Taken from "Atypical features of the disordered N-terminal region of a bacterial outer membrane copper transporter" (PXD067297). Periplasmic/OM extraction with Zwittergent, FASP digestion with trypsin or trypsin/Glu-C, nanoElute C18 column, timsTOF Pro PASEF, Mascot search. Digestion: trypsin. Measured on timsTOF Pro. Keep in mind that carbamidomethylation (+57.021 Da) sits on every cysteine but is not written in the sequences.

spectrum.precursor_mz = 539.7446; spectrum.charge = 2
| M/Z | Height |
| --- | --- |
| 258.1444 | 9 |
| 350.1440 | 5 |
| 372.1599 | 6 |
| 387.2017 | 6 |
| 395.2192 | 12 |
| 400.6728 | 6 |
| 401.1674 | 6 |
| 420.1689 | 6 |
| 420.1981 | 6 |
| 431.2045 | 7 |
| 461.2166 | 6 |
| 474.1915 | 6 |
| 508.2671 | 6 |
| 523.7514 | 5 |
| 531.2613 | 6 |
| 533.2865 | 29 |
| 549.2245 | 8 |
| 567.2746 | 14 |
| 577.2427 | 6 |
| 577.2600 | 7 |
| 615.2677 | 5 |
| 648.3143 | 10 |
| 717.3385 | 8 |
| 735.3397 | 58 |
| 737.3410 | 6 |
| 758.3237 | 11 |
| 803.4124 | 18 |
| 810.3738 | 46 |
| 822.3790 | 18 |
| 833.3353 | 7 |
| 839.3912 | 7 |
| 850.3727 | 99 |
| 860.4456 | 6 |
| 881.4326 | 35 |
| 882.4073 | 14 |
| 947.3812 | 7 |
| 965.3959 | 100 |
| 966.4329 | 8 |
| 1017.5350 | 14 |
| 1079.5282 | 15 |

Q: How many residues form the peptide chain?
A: Residue count: 9.

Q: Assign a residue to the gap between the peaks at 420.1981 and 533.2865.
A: The gap is 113.0884, which matches leucine or isoleucine (L/I), residue mass 113.0841.

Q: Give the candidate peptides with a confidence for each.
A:
1) IDDSDLNMR: 0.99

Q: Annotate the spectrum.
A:
  965.3959 y8
  850.3727 y7
  735.3397 y6
  533.2865 y4
  648.3143 y5
  717.3385 y6-H2O
  947.3812 y8-H2O
  833.3353 y7-NH3
  420.1981 y3
  474.1915 y8-H2O++

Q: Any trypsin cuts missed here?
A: Count: 0.

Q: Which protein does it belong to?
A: Uncharacterized protein (CCNA_02025, A0A0H3C9M9), residues 2 to 10.

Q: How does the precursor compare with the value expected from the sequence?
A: By calculation the m/z is 539.7453, which means an error of -1.3 ppm.

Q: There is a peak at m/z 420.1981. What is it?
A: The peak at m/z 420.1981 belongs to y3, i.e. the last 3 residues (NMR), charge 1+.